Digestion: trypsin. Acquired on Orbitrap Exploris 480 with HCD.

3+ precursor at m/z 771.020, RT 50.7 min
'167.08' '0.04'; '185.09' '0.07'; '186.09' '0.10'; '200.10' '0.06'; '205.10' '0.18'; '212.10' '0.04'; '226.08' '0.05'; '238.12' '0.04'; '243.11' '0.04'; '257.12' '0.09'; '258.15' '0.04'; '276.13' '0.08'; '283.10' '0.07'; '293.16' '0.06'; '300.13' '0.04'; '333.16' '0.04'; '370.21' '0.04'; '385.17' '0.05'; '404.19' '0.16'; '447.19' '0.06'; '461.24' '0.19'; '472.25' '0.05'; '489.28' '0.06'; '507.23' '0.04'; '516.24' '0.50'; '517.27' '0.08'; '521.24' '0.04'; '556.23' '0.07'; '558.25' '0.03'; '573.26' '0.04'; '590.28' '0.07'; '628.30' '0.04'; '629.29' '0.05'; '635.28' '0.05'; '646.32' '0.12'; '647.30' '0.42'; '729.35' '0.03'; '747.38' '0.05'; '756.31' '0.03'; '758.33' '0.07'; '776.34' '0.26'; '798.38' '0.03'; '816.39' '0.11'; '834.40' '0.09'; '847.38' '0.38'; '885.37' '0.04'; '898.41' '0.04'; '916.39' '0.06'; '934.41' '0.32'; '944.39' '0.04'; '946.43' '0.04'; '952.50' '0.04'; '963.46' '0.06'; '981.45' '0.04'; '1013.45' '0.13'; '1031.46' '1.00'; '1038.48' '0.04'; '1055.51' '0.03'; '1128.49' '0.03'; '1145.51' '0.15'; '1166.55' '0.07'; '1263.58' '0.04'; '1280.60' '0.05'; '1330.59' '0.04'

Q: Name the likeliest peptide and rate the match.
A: FGAQLETSFGQNPSAEGEGQEK (99%)

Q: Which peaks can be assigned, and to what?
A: 461.24 [y4], 590.28 [y5], 647.30 [y6], 776.34 [y7], 847.38 [y8], 934.41 [y9], 1031.46 [y10], 516.24 [y10++], 1145.51 [y11], 573.26 [y11++], 1330.59 [y13], 205.10 [b2], 276.13 [b3], 404.19 [b4], 517.27 [b5], 646.32 [b6], 834.40 [b8], 1038.48 [b10], 1166.55 [b11], 1280.60 [b12], 258.15 [y2-H2O], 758.33 [y7-H2O], 916.39 [y9-H2O], 1013.45 [y10-H2O], 507.23 [y10-H2O++], 1128.49 [y11-NH3], 629.29 [b6-NH3], 729.35 [b7-H2O], 816.39 [b8-H2O], 963.46 [b9-H2O], 489.28 [a5], 167.08 [internal PS-H2O], 185.09 [internal PS], 186.09 [internal GQ], 200.10 [internal AQ], 212.10 [internal NP], 243.11 [internal QN], 257.12 [internal GAQ], 300.13 [internal GQN], 333.16 [internal FGQ], 370.21 [internal GAQL], 385.17 [internal PSAE], 447.19 [internal FGQN]

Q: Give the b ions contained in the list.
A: b2, b3, b4, b5, b6, b8, b10, b11 and b12.

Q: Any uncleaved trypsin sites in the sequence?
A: There are none.

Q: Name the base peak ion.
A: m/z 1031.46, ion y10, the last 10 residues (PSAEGEGQEK), charge 1+.

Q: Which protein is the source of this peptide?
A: Amino acid/amide ABC transporter substrate-binding protein, HAAT family (Pden_3932, A1B904), residues 262 to 283.